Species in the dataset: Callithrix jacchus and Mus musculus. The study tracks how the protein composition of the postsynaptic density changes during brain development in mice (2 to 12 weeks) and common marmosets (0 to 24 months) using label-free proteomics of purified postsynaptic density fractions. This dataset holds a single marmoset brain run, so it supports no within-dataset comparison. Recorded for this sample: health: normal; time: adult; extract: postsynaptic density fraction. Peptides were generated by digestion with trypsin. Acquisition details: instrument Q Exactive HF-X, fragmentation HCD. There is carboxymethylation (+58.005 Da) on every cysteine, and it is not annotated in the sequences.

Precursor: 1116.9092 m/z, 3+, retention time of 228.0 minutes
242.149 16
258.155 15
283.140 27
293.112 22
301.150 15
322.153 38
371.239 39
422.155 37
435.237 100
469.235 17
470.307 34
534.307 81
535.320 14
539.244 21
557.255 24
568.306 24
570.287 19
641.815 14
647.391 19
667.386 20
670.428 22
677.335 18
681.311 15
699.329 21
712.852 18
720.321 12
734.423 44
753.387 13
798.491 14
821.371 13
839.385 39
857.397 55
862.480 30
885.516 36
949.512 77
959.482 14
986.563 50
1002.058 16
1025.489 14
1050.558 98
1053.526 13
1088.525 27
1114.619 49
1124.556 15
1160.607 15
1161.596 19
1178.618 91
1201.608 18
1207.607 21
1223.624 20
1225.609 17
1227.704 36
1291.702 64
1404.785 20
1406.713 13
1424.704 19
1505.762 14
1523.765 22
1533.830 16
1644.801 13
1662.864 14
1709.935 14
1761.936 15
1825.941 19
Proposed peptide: ATQPATEGTPASLGAAVYEEILQTSQSIVLM[Oxidation]R 99%
Modifications: oxidation on M31; Molecular formula: C144H238N38O51S; Monoisotopic mass: 3347.6919 Da; Error: +4.1 ppm; Explained intensity: 79%; Bond coverage: 22 of 31; Protein match: Bassoon presynaptic cytomatrix protein (BSN, F6T4B8); Protein's organism: Callithrix jacchus
Assigned peaks: int(LQ) (242.149), y2-64 (258.155), b3-18 (283.140), int(YE) (293.112), b3 (301.150), y2 (322.153), y3-64 (371.239), int(YEE) (422.155), y3 (435.237), b5 (469.235), y4-64 (470.307), y4 (534.307), int(PATEGT) (557.255), b6 (570.287), y5 (647.391), y6-64 (670.428), b7 (699.329), y6 (734.423), b9-18 (839.385), b9 (857.397), y7 (862.480), y8-64 (885.516), y8 (949.512), y9-64 (986.563), b11 (1025.489), y9 (1050.558), y10-64 (1114.619), y10-18 (1160.607), y10-17 (1161.596), y10 (1178.618), b13 (1225.609), y11-64 (1227.704), y11 (1291.702), y12 (1404.785), b16 (1424.704), b17-18 (1505.762), b17 (1523.765), y13 (1533.830), y14 (1662.864), y15-64 (1761.936), y15 (1825.941)